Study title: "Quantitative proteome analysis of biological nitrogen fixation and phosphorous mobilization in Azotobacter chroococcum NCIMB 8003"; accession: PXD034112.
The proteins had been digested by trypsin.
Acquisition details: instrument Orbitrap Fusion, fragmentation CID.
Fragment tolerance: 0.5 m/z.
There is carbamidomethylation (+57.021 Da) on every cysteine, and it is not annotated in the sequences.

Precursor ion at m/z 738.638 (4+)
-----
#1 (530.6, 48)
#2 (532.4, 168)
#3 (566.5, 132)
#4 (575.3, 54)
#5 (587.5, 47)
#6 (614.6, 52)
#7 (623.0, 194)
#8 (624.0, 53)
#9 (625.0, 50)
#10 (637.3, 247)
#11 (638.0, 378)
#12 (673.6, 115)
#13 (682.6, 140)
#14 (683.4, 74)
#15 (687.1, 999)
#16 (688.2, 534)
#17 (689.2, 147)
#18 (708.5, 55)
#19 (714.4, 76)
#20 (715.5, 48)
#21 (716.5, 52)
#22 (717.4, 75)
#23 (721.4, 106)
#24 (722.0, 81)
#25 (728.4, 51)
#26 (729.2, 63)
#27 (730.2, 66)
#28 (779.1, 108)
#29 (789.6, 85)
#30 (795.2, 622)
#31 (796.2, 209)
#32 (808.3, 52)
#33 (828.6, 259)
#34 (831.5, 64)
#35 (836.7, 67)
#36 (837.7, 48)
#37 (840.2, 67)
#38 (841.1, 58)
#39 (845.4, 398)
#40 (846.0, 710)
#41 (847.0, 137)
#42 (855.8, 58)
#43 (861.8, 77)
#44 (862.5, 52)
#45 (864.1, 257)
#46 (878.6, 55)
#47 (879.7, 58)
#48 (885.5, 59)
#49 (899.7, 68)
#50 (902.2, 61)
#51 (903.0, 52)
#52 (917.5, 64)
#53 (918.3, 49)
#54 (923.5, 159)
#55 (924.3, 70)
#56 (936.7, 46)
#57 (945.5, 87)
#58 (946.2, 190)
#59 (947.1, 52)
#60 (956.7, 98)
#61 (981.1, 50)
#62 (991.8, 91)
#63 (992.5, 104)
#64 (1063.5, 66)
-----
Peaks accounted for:
y14++ 795.2
y15++ 845.4
y11++ 637.3
y25+++ 923.5
b13++ 682.6
b13-H2O++ 673.6
y17++ or b18++ 945.5
b15++ 789.6
y6+ 714.4
y9+ 1063.5
y16++ 902.2
b8+ 878.6
y18++ 981.1
Candidate sequences:
1. ALNACGYKIASITDVTPIPHN[+0.9840]GCRPPK: 80%
Observed mass: 2950.523 Da